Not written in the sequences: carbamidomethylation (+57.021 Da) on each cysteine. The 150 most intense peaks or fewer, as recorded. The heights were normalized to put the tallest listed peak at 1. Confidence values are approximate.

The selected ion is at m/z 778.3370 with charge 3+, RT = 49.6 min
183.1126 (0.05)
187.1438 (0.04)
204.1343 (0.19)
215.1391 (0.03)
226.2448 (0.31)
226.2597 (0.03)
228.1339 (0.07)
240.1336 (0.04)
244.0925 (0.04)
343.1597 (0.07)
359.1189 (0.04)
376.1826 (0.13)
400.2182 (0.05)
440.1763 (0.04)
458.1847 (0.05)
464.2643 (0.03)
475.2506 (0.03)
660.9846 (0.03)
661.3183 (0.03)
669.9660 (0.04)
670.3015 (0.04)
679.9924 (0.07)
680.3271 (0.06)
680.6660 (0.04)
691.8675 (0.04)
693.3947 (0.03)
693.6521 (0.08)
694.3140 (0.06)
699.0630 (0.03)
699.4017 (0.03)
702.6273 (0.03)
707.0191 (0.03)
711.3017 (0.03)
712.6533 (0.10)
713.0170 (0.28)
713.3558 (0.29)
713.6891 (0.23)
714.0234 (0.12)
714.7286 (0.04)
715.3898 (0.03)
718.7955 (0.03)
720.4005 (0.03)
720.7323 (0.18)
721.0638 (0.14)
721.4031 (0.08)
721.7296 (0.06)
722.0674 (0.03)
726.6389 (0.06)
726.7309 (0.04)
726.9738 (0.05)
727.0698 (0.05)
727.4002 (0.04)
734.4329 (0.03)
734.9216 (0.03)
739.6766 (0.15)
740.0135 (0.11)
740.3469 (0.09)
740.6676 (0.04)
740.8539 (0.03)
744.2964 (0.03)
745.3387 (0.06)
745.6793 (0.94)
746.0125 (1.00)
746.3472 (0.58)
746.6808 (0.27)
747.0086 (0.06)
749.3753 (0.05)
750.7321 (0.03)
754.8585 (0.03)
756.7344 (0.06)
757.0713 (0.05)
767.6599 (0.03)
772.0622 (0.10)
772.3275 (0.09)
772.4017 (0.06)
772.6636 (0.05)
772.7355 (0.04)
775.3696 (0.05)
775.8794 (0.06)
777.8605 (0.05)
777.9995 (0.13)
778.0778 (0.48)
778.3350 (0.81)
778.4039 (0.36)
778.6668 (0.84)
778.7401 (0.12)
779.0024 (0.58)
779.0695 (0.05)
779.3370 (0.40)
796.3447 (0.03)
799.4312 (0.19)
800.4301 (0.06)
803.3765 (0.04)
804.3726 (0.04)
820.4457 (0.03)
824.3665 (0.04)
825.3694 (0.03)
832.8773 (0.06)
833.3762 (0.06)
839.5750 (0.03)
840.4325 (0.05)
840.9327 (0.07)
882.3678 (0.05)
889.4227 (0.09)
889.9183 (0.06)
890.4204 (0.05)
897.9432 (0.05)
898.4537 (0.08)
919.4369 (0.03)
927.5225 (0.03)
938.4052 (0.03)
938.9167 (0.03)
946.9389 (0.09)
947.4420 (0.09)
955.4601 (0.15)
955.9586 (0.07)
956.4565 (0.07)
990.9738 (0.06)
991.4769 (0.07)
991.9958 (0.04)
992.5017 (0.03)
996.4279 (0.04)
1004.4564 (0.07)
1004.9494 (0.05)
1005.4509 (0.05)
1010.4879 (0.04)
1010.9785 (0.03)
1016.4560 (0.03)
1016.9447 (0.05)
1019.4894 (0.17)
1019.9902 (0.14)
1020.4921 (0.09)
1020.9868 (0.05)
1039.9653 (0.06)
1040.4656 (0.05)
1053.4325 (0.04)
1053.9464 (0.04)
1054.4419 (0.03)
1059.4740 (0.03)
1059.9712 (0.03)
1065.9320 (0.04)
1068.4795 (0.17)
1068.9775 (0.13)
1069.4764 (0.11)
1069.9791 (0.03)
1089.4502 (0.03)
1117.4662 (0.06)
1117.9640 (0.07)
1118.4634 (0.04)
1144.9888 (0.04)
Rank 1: VGADDLS(+79.97)DS(+79.97)EKEKPNLVGDGK
Match confidence: high
Mods: phosphorylation on S7 and phosphorylation on S9 | Formula: C90H151N25O43P2 | Precursor mass error: +0.8 ppm | Backbone bonds with an ion: 9 of 20 | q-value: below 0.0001 | Observed mass: 2331.989 Da
Marked peaks: 204.1343: y2 | 228.1339: b3 | 244.0925: internal GAD | 343.1597: b4 | 359.1189: internal GADD | 376.1826: y4 | 400.2182: y8++ | 440.1763: b5-H2O | 458.1847: b5 | 464.2643: y9++ | 475.2506: y5 | 691.8675: y13-H3PO4++ | 702.6273: y18+++ | 718.7955: b13-H3PO4++ | 745.6793: precursor-H3PO4+++ | 746.0125: precursor-H3PO4+++ 13C | 746.3472: precursor-H3PO4+++ 13C2 | 746.6808: precursor-H3PO4+++ 13C3 | 749.3753: y14-H3PO4++ | 772.3275: precursor-H2O+++ | 772.6636: precursor-H2O+++ 13C | 778.3350: precursor+++ | 778.6668: precursor+++ 13C | 779.0024: precursor+++ 13C2 | 779.3370: precursor+++ 13C3 | 799.4312: y8 | 800.4301: y8 13C | 832.8773: y15-H3PO4++ | 833.3762: y15-H3PO4++ 13C | 889.4227: y16-H3PO4++ | 889.9183: y16-H3PO4++ 13C | 890.4204: y16-H3PO4++ 13C2 | 927.5225: y9 | 938.4052: y16++ | 946.9389: y17-H3PO4++ | 947.4420: y17-H3PO4++ 13C | 1004.4564: y18-H3PO4++ | 1004.9494: y18-H3PO4++ 13C | 1005.4509: y18-H3PO4++ 13C2 | 1016.4560: b19-H3PO4++ | 1039.9653: y19-H3PO4++ | 1040.4656: y19-H3PO4++ 13C | 1053.4325: y18++ | 1068.4795: y20-H3PO4++ | 1068.9775: y20-H3PO4++ 13C | 1069.4764: y20-H3PO4++ 13C2 | 1069.9791: y20-H3PO4++ 13C3 | 1117.4662: y20++ | 1117.9640: y20++ 13C | 1118.4634: y20++ 13C2

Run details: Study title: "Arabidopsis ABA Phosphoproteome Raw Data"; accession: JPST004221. Sample: Arabidopsis thaliana. Recorded for this sample: strain: Col-0; genotype: wild type; material: shoot; treatment: abscisic acid (ABA); dose: 50 µM; time: 90 min; extract: phosphopeptide enrichment (HAMMOC). Digestion of the proteins employed trypsin. Fragment spectra were generated by HCD and measured on Q Exactive.